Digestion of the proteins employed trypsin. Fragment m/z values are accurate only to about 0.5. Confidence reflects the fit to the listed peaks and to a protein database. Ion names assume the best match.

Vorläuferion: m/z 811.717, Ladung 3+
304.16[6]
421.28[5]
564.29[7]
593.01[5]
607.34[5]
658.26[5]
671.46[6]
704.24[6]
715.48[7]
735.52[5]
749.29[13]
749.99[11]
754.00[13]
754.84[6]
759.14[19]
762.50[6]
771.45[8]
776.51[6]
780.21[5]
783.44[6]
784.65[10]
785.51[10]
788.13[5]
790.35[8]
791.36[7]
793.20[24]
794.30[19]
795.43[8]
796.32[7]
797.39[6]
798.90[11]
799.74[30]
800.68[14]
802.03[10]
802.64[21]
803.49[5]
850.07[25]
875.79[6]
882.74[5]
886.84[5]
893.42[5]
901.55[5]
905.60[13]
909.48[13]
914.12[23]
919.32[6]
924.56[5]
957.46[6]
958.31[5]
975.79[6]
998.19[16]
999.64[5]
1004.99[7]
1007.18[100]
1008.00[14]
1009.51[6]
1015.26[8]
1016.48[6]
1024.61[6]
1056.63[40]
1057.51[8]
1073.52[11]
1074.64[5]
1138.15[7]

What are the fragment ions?
564.29	y4+
909.48	y7+ +DTE
749.29	y12++
793.20	y13++ +S
850.07	y14++ +N
914.12	y15++ +Q
1007.18	y16++ +W
1138.15	y18++ +YV
759.14	y18+++
421.28	b4+
607.34	b5+ +W
735.52	b6+ +Q
776.51	y6-H2O+
998.19	y16-H2O++
754.00	b13-H2O++
1056.63	y8+ or y17++

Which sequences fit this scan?
ASYVWQNSPTDKFDTEFIER
Match confidence: 99%

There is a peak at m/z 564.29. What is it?
Ion: y4+. m/z: 564.29. Corresponds to the last 4 residues (FIER), charge 1+.

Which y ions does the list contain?
y4, y7, y12, y13, y14, y15, y16 and y18.